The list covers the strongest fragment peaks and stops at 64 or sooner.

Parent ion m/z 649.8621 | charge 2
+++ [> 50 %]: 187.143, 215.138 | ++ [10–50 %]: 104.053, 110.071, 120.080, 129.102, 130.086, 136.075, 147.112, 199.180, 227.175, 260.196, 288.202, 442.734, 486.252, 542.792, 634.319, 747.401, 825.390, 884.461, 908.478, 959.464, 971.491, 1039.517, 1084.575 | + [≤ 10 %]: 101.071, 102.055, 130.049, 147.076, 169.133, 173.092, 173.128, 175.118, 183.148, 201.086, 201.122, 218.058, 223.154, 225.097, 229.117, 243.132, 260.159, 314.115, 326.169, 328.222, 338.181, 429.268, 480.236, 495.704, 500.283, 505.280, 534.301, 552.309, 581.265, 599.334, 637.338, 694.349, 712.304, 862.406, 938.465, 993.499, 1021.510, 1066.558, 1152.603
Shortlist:
  TILSHIENMIK (99%)
Mass error: +2.5 ppm
Cleavages seen: 10 of 10
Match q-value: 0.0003
Protein: Large ribosomal subunit protein uL6 (LOC116300284, A0A6P8IC26)
Ions assigned:
- a2, 187.143
- b2, 215.138
- y8, 971.491
- y9, 1084.575
- y7++, 442.734
- int IL, 227.175
- y1, 147.112
- y6, 747.401
- y7, 884.461
- y9++, 542.792
- y8++, 486.252
- b8, 908.478
- b9, 1039.517
- y1-NH3, 130.086
- imm M, 104.053
- y1-H2O, 129.102
- int IL-CO, 199.180
- imm H, 110.071
- y5, 634.319
- y2, 260.196
- b5, 552.309
- int LS, 201.122
- int LSH, 338.181
- int SH, 225.097
- y10++, 599.334
- b5-H2O, 534.301
- y4, 505.280
- b3, 328.222
- imm E, 102.055
- y9-H2O, 1066.558
- b9-H2O, 1021.510
- b10, 1152.603
- int LS-CO, 173.128
- int IE, 243.132

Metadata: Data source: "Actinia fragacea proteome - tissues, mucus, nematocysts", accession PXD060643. Sample origin: Actinia fragacea. Conditions of this sample: extract: SDT buffer protein extract, trypsin digest. Digestion enzyme: trypsin. Instrument of acquisition: Q Exactive HF.